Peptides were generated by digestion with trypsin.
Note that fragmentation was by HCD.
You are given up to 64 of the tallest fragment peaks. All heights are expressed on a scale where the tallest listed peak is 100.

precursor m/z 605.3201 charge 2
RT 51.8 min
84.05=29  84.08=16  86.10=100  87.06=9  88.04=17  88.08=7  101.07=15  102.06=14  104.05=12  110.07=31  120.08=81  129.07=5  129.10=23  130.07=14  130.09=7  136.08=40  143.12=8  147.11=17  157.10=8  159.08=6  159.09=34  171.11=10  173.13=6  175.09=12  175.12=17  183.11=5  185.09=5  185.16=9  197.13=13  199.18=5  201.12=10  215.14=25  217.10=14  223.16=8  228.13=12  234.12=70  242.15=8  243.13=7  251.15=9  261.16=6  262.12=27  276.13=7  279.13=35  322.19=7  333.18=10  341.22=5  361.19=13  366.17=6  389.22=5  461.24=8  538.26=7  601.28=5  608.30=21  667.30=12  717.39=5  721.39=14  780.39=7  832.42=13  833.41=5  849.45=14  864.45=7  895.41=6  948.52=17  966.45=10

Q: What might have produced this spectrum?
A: NFVQIFQADK
Probability: 99%
Other possibilities: none

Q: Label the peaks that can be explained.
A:
- 147.11: y1
- 333.18: y3
- 461.24: y4
- 608.30: y5
- 721.39: y6
- 849.45: y7
- 948.52: y8
- 262.12: b2
- 361.19: b3
- 129.10: y1-H2O
- 130.09: y1-NH3
- 832.42: y7-NH3
- 87.06: a1
- 234.12: a2
- 228.13: VQ internal
- 242.15: QI internal
- 276.13: FQ internal
- 341.22: VQI internal
- 389.22: QIF internal
- 84.05: Imm-Q-NH3
- 84.08: Imm-K-NH3
- 86.10: Imm-L/I
- 88.04: Imm-D
- 101.07: Imm-Q
- 120.08: Imm-F

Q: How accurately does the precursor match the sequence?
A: The m/z calculates to 605.3168, so the error is +5.5 ppm.

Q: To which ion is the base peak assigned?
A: Peak m/z 86.10 -> Imm-L/I: the immonium ion of leucine or isoleucine.